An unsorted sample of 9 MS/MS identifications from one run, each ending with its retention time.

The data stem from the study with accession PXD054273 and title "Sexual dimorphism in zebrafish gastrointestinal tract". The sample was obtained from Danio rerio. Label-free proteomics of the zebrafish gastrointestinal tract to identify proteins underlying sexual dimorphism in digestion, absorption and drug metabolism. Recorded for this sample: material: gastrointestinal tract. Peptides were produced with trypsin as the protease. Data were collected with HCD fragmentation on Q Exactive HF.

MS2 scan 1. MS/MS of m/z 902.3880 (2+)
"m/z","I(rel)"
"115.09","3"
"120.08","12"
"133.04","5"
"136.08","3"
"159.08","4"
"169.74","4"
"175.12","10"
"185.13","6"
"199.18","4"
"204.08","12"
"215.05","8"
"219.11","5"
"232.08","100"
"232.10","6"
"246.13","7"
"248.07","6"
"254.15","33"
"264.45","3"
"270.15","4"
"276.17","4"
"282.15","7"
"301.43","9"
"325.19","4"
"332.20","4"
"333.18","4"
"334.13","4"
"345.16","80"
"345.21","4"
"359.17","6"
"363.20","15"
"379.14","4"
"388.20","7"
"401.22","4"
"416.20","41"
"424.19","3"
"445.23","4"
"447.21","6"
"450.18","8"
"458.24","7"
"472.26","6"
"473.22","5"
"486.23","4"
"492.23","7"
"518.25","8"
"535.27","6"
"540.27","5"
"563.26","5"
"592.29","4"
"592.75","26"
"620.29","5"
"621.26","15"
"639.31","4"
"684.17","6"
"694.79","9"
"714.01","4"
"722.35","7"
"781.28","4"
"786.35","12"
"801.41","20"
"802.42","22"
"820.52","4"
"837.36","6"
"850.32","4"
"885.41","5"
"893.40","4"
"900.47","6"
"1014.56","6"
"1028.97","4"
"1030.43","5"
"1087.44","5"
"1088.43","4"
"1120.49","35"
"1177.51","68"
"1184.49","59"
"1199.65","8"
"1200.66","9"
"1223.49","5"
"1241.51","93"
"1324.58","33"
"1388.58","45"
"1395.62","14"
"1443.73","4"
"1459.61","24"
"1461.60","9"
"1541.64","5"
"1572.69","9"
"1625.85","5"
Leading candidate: AC[Carbamidomethyl]IAFGPGEDM[Oxidation]FESTR, very strong
Matched peaks:
F immonium: 120.08
C(cam) immonium: 133.04
y1+: 175.12
int(IA): 185.13
a2+: 204.08
int(AF): 219.11
b2+: 232.08
y2+: 276.17
int(IAF): 332.20
b3+: 345.16
int(FGPG): 359.17
y3+: 363.20
a4+: 388.20
b4+: 416.20
y4+: 492.23
a5+: 535.27
b5+: 563.26
y10++: 592.75
b6+: 620.29
y11++: 621.26
y5+: 639.31
y12++: 694.79
y6-CH4SO+: 722.35
y6+: 786.35
y8+: 1030.43
y9+: 1087.44
y10-CH4SO+: 1120.49
y11-CH4SO+: 1177.51
y10+: 1184.49
y11-H2O+: 1223.49
y11+: 1241.51
y12-CH4SO+: 1324.58
y12+: 1388.58
y13-CH4SO+: 1395.62
y13+: 1459.61
y14+: 1572.69
tR = 56.3 min

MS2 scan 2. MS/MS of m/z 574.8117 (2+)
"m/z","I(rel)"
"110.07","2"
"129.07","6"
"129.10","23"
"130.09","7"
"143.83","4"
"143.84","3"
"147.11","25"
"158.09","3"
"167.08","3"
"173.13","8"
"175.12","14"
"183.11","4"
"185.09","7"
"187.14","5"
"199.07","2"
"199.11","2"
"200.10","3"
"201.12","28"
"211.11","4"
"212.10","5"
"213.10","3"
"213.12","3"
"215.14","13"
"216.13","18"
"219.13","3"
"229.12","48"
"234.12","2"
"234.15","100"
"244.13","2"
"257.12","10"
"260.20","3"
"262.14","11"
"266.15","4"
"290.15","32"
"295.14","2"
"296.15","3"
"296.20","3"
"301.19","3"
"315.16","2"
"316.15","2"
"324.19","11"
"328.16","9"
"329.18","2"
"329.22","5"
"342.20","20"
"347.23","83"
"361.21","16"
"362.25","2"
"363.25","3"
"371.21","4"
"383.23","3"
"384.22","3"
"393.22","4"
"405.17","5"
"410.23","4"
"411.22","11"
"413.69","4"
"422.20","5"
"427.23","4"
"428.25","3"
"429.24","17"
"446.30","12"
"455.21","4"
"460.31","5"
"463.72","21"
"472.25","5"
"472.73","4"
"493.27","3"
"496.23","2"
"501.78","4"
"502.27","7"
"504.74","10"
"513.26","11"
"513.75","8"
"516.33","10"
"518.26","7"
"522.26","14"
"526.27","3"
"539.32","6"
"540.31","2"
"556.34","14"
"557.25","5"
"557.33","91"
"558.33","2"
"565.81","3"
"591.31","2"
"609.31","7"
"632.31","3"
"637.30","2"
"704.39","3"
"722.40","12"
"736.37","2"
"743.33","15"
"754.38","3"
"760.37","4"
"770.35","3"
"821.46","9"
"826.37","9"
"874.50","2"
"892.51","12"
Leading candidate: GAQAVIHTHSK, very strong
Matched peaks:
H immonium: 110.07
b2+: 129.07
y1-H2O+: 129.10
y1-NH3+: 130.09
y1+: 147.11
y2-H2O+: 216.13
y2+: 234.15
b3+: 257.12
b4+: 328.16
y3+: 371.21
b5+: 427.23
y4+: 472.25
y9-H2O++: 501.78
y9-NH3++: 502.27
b6+: 540.31
precursor-H2O++: 565.81
y5-H2O+: 591.31
y5+: 609.31
y6-H2O+: 704.39
y6+: 722.40
y7+: 821.46
y8-H2O+: 874.50
y8+: 892.51
tR = 6.6 min

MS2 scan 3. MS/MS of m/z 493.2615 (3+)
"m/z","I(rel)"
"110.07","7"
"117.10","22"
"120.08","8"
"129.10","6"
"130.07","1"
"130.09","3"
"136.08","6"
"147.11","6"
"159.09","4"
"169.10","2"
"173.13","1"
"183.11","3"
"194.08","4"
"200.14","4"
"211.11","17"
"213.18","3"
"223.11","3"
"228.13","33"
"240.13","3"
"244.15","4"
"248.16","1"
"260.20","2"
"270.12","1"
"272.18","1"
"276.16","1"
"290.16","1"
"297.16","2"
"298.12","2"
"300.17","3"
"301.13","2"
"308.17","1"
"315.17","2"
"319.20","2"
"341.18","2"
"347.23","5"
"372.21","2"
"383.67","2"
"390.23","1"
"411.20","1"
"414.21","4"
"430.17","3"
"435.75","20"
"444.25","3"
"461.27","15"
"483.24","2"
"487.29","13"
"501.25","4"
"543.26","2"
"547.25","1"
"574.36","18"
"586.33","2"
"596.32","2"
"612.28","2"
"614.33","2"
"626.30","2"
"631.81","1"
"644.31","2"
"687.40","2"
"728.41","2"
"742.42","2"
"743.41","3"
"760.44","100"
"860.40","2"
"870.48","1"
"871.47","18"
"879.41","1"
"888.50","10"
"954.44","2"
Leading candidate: YHEITFSIPAATK, very strong
Matched peaks:
H immonium: 110.07
F immonium: 120.08
y1-H2O+: 129.10
y1-NH3+: 130.09
Y immonium: 136.08
y1+: 147.11
y5++: 244.15
y2+: 248.16
b2+: 301.13
y3+: 319.20
y4+: 390.23
b3+: 430.17
y5+: 487.29
b4+: 543.26
b5-H2O+: 626.30
b5+: 644.31
y7+: 687.40
b7-H2O+: 860.40
tR = 53.1 min

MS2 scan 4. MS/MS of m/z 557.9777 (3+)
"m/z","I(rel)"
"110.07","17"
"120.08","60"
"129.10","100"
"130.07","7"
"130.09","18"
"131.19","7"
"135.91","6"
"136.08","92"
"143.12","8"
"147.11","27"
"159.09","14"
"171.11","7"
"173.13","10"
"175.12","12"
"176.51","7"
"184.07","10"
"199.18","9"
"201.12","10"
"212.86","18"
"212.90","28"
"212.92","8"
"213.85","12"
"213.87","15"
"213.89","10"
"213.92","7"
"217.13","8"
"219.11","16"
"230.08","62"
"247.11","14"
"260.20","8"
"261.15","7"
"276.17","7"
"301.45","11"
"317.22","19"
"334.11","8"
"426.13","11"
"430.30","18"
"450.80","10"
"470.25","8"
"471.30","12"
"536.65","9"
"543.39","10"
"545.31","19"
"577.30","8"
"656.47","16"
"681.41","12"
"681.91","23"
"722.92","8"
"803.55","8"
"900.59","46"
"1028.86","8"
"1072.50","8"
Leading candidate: YM[Oxidation]DAFKPFLIIGLK, very strong
Matched peaks:
F immonium: 120.08
y1-H2O+: 129.10
y1-NH3+: 130.09
Y immonium: 136.08
y1+: 147.11
b2-CH4SO+: 247.11
y2+: 260.20
y3+: 317.22
int(M[Oxidation]DA): 334.11
b3+: 426.13
y4+: 430.30
y8++: 450.80
int(PFLI): 471.30
precursor-CH4SO+++: 536.65
y5+: 543.39
y6+: 656.47
y12++: 681.41
y7+: 803.55
y8+: 900.59
tR = 75.7 min

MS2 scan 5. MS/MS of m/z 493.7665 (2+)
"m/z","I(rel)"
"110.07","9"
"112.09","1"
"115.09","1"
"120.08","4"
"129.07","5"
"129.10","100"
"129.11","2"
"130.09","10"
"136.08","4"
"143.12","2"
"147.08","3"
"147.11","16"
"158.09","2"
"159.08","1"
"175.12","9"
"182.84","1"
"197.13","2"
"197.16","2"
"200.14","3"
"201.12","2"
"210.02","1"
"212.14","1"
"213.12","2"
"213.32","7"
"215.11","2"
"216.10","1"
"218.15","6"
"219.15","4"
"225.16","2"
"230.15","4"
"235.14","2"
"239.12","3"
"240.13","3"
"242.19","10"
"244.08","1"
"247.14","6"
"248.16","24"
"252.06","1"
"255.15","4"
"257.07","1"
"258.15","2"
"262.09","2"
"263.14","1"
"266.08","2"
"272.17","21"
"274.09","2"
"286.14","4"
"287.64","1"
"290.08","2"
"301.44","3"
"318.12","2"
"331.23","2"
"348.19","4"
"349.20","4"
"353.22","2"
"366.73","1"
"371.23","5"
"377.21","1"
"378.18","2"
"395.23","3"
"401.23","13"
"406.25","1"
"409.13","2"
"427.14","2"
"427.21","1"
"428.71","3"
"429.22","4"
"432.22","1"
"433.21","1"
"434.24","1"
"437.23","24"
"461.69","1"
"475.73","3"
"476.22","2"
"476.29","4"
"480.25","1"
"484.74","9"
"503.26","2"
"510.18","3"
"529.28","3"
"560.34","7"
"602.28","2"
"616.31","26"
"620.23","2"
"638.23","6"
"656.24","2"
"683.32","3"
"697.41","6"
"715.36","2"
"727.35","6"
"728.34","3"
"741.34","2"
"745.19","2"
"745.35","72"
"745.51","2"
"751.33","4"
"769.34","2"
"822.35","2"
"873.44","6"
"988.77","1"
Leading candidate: LKESQEPR, very strong
Matched peaks:
R-NH3 immonium: 112.09
R immonium: 129.11
y1-NH3+: 158.09
y1+: 175.12
b2-NH3+: 225.16
b2+: 242.19
y2-NH3+: 255.15
y2+: 272.17
b3-H2O+: 353.22
b3+: 371.23
y7-NH3++: 428.71
y7++: 437.23
y4+: 529.28
y5+: 616.31
b6+: 715.36
y6-H2O+: 727.35
y6+: 745.35
y7+: 873.44
tR = 6.5 min

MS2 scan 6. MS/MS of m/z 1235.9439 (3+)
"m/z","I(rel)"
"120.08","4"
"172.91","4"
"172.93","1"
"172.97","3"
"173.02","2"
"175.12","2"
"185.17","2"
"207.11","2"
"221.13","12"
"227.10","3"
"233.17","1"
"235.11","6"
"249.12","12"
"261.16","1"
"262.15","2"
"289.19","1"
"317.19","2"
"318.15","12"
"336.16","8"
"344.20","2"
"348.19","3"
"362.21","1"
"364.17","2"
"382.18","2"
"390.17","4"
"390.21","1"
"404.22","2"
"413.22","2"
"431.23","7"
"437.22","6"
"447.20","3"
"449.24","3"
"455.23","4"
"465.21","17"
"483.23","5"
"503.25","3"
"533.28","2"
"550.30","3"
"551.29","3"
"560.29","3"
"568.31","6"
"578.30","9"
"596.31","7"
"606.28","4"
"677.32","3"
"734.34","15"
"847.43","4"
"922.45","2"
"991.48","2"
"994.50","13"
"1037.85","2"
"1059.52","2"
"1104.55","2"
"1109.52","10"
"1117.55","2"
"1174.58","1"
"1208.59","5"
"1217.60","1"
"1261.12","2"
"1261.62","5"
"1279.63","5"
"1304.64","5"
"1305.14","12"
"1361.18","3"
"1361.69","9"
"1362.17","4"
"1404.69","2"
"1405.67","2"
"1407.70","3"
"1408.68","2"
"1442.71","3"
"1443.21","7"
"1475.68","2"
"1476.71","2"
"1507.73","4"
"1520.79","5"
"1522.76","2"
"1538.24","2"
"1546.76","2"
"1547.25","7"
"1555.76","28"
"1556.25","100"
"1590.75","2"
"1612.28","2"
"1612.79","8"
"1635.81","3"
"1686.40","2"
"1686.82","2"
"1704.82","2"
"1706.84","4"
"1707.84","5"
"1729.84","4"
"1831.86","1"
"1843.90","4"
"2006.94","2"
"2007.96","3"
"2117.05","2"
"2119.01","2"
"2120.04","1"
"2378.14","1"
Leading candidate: TFSFLPEYLSSSLNLYHADLQAVDFIGASEQSR, very strong
Matched peaks:
F immonium: 120.08
y1+: 175.12
int(FS-CO): 207.11
a2+: 221.13
int(PE): 227.10
int(FL-CO): 233.17
int(FS): 235.11
b2+: 249.12
int(FL): 261.16
y2+: 262.15
b3-H2O+: 318.15
b3+: 336.16
int(SFL): 348.19
int(FSF-H2O): 364.17
int(FSF): 382.18
int(PEY): 390.17
y3+: 390.21
a4+: 455.23
b4-H2O+: 465.21
b4+: 483.23
int(LPEY): 503.25
a5+: 568.31
b5-H2O+: 578.30
b5+: 596.31
y5+: 606.28
y6+: 677.32
y7+: 734.34
y8+: 847.43
y17++: 922.45
b17-H2O++: 991.48
y9+: 994.50
y10+: 1109.52
y20++: 1117.55
y11+: 1208.59
y22++: 1217.60
y23++: 1261.12
y12-H2O+: 1261.62
y12+: 1279.63
y24++: 1304.64
y24++ iso1: 1305.14
y25++: 1361.18
y25++ iso1: 1361.69
y13+: 1407.70
y26++: 1442.71
y26++ iso1: 1443.21
y14+: 1520.79
y28-H2O++: 1546.76
y28-NH3++: 1547.25
y28++: 1555.76
y28++ iso1: 1556.25
y15+: 1635.81
y16+: 1706.84
y16+ iso1: 1707.84
y17+: 1843.90
y18+: 2006.94
y18+ iso1: 2007.96
y19+: 2120.04
tR = 76.0 min

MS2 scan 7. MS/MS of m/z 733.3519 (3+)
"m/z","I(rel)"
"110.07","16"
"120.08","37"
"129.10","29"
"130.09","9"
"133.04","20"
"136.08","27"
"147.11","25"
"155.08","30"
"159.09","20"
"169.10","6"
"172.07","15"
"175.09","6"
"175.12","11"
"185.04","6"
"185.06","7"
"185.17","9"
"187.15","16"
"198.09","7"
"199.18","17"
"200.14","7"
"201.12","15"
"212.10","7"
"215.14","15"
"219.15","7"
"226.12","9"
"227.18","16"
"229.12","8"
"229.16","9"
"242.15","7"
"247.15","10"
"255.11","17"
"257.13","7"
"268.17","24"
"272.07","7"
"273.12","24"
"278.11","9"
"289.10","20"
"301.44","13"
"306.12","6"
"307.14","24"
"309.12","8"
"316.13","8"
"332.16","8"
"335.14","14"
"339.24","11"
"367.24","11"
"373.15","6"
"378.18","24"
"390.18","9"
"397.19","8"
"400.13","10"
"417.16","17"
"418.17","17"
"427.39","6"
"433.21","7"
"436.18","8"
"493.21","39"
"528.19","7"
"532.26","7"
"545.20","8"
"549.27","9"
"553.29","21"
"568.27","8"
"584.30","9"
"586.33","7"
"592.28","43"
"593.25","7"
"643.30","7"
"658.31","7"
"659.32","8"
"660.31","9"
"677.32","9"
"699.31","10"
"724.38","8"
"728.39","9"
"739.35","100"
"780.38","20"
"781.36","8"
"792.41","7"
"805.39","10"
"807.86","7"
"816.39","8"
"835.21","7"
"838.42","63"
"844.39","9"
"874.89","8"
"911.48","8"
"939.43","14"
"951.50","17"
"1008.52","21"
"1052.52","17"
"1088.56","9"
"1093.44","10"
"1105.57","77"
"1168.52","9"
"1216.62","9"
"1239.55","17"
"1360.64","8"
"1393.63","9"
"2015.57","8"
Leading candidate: GNTYLQQC[Carbamidomethyl]QPGLVFVDAC[Carbamidomethyl]K, very strong
Matched peaks:
F immonium: 120.08
y1-H2O+: 129.10
y1-NH3+: 130.09
C(cam) immonium: 133.04
Y immonium: 136.08
y1+: 147.11
int(PG): 155.08
b2+: 172.07
int(VF-CO): 219.15
int(QP): 226.12
int(LQ): 242.15
int(VF): 247.15
b3-H2O+: 255.11
int(QQ): 257.13
int(PGL): 268.17
b3+: 273.12
int(QC[Carbamidomethyl]): 289.10
y2+: 307.14
int(PGLV): 367.24
y3+: 378.18
int(QQC[Carbamidomethyl]): 417.16
b4-H2O+: 418.17
int(FVDA): 433.21
y4+: 493.21
b5+: 549.27
y10++: 553.29
y5+: 592.28
b6-H2O+: 659.32
b6-NH3+: 660.31
b6+: 677.32
y6+: 739.35
b7+: 805.39
y14-H2O++: 816.39
y7+: 838.42
y8+: 951.50
y9+: 1008.52
y10+: 1105.57
b12+: 1360.64
tR = 69.2 min

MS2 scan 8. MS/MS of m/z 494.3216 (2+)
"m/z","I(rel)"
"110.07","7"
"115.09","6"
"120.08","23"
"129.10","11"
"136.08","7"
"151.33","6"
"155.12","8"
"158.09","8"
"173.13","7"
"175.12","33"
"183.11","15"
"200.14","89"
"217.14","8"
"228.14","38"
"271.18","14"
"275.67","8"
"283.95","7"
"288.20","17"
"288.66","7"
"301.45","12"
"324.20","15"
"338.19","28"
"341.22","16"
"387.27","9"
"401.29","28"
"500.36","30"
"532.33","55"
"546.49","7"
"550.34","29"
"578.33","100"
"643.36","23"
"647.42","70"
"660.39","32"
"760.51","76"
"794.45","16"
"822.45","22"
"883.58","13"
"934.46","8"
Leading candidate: NLLFIVLR, very strong
Matched peaks:
F immonium: 120.08
y1-NH3+: 158.09
y1+: 175.12
a2+: 200.14
b2+: 228.14
y2-NH3+: 271.18
y2+: 288.20
b3-NH3+: 324.20
b3+: 341.22
y3+: 387.27
y4+: 500.36
y5+: 647.42
y6+: 760.51
tR = 75.5 min

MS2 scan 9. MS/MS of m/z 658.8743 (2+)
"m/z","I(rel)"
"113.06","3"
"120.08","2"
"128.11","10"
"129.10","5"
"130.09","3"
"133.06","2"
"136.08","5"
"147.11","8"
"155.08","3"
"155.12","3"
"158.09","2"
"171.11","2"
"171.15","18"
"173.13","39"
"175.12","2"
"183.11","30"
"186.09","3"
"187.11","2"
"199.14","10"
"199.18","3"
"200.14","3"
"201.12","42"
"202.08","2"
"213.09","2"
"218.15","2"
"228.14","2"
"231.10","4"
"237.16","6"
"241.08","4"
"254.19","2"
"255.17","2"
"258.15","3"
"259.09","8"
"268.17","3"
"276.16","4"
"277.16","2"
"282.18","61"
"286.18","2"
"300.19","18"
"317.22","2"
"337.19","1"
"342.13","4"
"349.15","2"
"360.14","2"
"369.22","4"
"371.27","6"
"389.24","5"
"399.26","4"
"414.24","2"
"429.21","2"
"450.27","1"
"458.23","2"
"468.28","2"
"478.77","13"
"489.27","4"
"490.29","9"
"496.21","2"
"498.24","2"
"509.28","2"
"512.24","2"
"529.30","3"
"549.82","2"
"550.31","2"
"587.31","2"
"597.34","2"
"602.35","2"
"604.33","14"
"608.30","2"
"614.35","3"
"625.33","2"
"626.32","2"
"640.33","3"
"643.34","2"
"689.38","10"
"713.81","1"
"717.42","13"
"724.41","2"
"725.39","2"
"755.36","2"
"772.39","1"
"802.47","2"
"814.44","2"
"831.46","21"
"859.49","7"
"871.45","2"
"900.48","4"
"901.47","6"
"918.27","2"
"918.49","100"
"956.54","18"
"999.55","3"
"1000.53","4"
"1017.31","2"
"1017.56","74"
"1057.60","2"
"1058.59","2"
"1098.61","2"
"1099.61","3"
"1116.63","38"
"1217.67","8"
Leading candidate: VTVVSNLNTLEK, very strong
Matched peaks:
y1-H2O+: 129.10
y1-NH3+: 130.09
y1+: 147.11
int(VV-CO): 171.15
a2+: 173.13
b2-H2O+: 183.11
int(VS): 187.11
int(VV): 199.14
int(NL-CO): 200.14
b2+: 201.12
int(SN): 202.08
int(NL): 228.14
y2-H2O+: 258.15
int(VVS-H2O): 268.17
y2+: 276.16
b3-H2O+: 282.18
int(VVS): 286.18
b3+: 300.19
a4+: 371.27
y3+: 389.24
b4+: 399.26
int(VSNL): 414.24
int(SNLN): 429.21
int(NTLE): 458.23
b5-H2O+: 468.28
y4+: 490.29
y9++: 509.28
y10-H2O++: 549.82
y5-NH3+: 587.31
y5+: 604.33
y6+: 717.42
y7-NH3+: 814.44
y7+: 831.46
y8-H2O+: 900.48
y8-NH3+: 901.47
y8+: 918.49
y9-H2O+: 999.55
y9-NH3+: 1000.53
y9+: 1017.56
y10-H2O+: 1098.61
y10-NH3+: 1099.61
y10+: 1116.63
y11+: 1217.67
Further peaks fit a co-eluting peptide: EETPGLSIGDVAK/2 at m/z 658.34, with y2+ 218.15, b2+ 259.09, y3+ 317.22, b3+ 360.14, y5+ 489.27, y6+ 602.35, y7+ 689.38, y8+ 802.47, y9+ 859.49, y10+ 956.54, y11+ 1057.60
tR = 43.6 min